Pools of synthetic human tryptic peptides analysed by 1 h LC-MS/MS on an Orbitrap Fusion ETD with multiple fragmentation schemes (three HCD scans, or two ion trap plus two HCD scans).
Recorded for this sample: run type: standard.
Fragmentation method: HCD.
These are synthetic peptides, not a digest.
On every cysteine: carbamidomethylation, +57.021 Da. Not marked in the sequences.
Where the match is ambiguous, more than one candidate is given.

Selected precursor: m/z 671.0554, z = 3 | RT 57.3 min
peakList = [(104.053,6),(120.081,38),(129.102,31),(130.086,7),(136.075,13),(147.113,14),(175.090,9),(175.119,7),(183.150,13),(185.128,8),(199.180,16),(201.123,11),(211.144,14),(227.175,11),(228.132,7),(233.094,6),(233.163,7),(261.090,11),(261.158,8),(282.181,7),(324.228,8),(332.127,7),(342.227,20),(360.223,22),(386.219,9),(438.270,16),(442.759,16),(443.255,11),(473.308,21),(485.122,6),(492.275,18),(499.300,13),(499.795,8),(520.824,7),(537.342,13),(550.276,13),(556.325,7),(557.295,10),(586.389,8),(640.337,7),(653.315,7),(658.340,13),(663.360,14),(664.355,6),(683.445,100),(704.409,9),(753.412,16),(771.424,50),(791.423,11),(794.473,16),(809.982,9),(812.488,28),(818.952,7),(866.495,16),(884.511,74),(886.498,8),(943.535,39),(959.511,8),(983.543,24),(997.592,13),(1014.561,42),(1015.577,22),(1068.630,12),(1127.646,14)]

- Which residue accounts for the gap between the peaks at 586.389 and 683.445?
  gap=97.056; residue=proline (P); residue mass=97.053

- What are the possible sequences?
  AEKDLTLLIAMEPLINVK (0.99)

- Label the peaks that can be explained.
  104.053 [Imm-M]; 129.102 [y1-18]; 130.086 [y1-17]; 147.113 [y1]; 183.150 [internal PL-28]; 185.128 [internal IA]; 199.180 [internal LL-28]; 211.144 [internal PL]; 227.175 [internal LL]; 228.132 [internal IN]; 233.094 [internal ME-28]; 261.090 [internal ME]; 324.228 [internal PLI]; 332.127 [internal AME]; 342.227 [y6^2]; 360.223 [y3]; 386.219 [b7^2]; 438.270 [internal PLIN]; 442.759 [b8^2]; 473.308 [y4]; 499.300 [b9^2]; 537.342 [internal PLINV]; 557.295 [b5]; 586.389 [y5]; 640.337 [b6-18]; 658.340 [b6]; 683.445 [y6]; 753.412 [b7-18]; 771.424 [b7]; 794.473 [y7-18]; 812.488 [y7]; 866.495 [b8-18]; 884.511 [b8]; 943.535 [y8]; 997.592 [b9]; 1014.561 [y9]; 1068.630 [b10]; 1127.646 [y10]

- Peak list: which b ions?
  b5, b6, b7, b8, b9 and b10.

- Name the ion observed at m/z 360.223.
  You are looking at y3 at m/z 360.223, which corresponds to the last 3 residues (NVK), charge 1+.

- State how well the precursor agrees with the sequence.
  Calculation gives m/z 671.0551, hence an error of +0.4 ppm.

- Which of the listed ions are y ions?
  y1, y3, y4, y5, y6, y7, y8, y9 and y10.